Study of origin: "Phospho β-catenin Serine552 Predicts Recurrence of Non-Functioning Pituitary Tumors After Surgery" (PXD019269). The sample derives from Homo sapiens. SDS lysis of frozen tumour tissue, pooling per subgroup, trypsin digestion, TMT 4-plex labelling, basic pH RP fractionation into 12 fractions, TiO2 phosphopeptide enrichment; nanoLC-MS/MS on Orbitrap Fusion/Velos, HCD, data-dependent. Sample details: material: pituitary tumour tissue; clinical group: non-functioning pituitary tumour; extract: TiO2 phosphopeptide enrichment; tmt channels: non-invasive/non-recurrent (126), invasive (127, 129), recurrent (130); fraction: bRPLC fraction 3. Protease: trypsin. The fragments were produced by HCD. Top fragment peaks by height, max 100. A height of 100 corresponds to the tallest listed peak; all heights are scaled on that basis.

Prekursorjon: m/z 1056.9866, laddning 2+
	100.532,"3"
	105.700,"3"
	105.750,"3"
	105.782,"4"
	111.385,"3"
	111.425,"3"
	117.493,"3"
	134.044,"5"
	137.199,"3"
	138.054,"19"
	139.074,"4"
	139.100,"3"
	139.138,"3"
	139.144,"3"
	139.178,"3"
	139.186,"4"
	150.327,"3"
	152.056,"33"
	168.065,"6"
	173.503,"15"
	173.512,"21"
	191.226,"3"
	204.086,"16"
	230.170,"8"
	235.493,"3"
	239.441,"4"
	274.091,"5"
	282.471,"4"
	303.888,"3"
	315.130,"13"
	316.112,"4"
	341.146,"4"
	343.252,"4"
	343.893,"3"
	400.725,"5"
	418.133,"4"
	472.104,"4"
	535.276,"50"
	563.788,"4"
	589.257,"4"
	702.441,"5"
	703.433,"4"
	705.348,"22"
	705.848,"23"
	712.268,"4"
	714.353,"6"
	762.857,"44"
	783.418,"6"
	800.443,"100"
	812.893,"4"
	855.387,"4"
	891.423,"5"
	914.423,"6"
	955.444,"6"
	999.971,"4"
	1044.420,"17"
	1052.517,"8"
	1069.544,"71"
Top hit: (tmt)-LREGDGPDGPADDGAGAQAD [90%]
PTMs: a TMT 6/10/11-plex tag on the N-terminus | Theoretical neutral mass: 2111.9559 Da | Mass error: +1.3 ppm | Share of listed intensity explained: 53% | Protein: Pro-opiomelanocortin (POMC, P01189) | Species: Homo sapiens | Cleavage: one end was not made by the enzyme
Marked peaks: y1 (134.044), whole tag (230.170), y3-H2O (315.130), y3-NH3 (316.112), internal DGPA (341.146), b1 (343.252), y7 (589.257), b12(2+) (705.348), b12(2+) 13C (705.848), b13(2+) (762.857), b5-NH3 (783.418), b5 (800.443), y12 (1044.420), b8-NH3 (1052.517), b8 (1069.544)